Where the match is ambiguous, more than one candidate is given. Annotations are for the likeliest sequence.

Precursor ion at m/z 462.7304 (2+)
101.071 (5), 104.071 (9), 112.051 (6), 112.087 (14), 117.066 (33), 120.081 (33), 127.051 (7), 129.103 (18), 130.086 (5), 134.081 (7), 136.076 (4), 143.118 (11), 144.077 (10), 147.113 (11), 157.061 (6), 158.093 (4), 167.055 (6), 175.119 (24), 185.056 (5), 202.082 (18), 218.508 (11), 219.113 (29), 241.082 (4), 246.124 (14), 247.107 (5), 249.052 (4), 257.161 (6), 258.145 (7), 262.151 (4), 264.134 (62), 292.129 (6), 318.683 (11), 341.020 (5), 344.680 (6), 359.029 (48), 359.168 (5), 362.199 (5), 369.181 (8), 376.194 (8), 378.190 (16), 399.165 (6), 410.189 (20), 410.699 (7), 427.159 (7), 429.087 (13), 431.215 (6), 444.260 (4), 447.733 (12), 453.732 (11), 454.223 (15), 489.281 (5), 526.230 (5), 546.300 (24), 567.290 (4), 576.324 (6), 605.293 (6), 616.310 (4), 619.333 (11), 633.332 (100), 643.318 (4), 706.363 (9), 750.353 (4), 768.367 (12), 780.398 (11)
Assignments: y6+ at 633.332, a2+ at 264.134, a1+ at 117.066, imm. F at 120.081, y1+ at 175.119, y5+ at 546.300, int. NS at 202.082, imm. R-NH3 at 112.087, y7+ at 780.398, y3+ at 376.194, int. SGL at 258.145, b2+ at 292.129, y3-NH3+ at 359.168, y4+ at 489.281, y1-NH3+ at 158.093, y6-NH3+ at 616.310, y2+ at 262.151
Likeliest peptide: [Carbamidomethyl]-SFSGLNSR (moderate, 80%) / something unlisted (very weak, 20%)
Precursor neutral mass: 923.446 Da

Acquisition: The sample originates from Homo sapiens. Experimental condition: material: CD4+ T helper cells (TH0 culture); treatment: UV crosslinking; extract: oligo-dT RNA interactome capture eluate, RNase treated. The peptides result from digestion with trypsin. Note that the data were acquired on Q Exactive HF with HCD fragmentation.